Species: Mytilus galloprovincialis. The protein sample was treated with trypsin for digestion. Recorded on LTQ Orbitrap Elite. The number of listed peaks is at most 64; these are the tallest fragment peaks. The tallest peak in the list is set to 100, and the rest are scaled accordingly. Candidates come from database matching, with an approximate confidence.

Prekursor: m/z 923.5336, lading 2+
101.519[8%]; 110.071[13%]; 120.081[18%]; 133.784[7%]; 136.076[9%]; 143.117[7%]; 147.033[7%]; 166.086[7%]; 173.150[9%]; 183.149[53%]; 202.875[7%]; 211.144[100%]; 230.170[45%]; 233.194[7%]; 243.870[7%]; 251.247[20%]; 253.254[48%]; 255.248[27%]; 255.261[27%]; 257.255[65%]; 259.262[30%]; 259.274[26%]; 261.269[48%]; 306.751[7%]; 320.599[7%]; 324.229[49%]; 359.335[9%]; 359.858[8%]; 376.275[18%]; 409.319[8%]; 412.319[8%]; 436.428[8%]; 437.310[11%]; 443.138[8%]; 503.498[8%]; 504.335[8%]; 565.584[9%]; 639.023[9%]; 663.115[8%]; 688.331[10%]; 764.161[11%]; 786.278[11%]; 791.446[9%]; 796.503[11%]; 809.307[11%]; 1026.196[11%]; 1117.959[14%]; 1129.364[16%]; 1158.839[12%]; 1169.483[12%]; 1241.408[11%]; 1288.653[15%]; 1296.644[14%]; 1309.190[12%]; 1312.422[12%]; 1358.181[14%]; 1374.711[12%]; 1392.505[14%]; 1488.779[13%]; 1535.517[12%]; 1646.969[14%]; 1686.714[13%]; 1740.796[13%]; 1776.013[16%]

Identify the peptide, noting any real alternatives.
LPLIIEFTQESAQK(+229.16)
Conf.: 0.99

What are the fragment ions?
120.081	imm(F)
183.149	a2
211.144	b2
230.170	intact tag
324.229	b3
376.275	y1
409.319	a4
437.310	b4
504.335	y2
791.446	y5

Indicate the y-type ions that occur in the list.
y1, y2 and y5.